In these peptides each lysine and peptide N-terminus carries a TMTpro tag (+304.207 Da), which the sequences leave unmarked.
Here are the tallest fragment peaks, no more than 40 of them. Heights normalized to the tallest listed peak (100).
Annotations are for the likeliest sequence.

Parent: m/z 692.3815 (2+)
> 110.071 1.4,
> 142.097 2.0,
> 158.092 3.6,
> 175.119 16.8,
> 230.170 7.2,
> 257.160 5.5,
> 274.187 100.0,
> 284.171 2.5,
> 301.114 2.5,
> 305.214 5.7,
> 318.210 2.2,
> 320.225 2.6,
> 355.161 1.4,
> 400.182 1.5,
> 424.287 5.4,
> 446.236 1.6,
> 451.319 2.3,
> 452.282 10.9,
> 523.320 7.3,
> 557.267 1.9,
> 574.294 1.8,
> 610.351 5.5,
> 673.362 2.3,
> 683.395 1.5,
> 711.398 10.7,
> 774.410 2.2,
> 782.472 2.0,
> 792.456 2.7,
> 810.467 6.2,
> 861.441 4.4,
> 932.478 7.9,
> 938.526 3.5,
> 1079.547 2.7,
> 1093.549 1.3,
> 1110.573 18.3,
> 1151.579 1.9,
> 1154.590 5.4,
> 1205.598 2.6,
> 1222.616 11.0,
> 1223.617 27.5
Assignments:
y1 175.12
y2 274.19
y4 446.24
y5 574.29
y6 673.36
y7 774.41
y8 861.44
y9 932.48
b1 452.28
b2 523.32
b3 610.35
b4 711.40
b5 810.47
b6 938.53
b8 1110.57
y1-NH3 158.09
y2-NH3 257.16
y5-NH3 557.27
b5-H2O 792.46
b8-NH3 1093.55
a1 424.29
a5 782.47
internal QGD 301.11
internal VQGD 400.18
whole tag 305.21
ID: FASTVQGDVR, 99%
Mods: only the fixed ones
Chemical formula: C54[13C]7H99N15[15N]2O19
Calculated mass: 1382.7479 Da
Mass error: +0.4 ppm
Backbone bonds with an ion: 8 of 9
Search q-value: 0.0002
Organism: Mus musculus
Precursor neutral mass: 1382.748 Da

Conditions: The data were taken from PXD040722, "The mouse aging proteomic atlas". The sample is from Mus musculus. Experimental condition: strain: C57BL/6J; genotype: wild type; mixed in run: ages 6, 15, 24 and 30 months. Proteolysis was carried out with trypsin. Acquisition instrument: Orbitrap Fusion Lumos.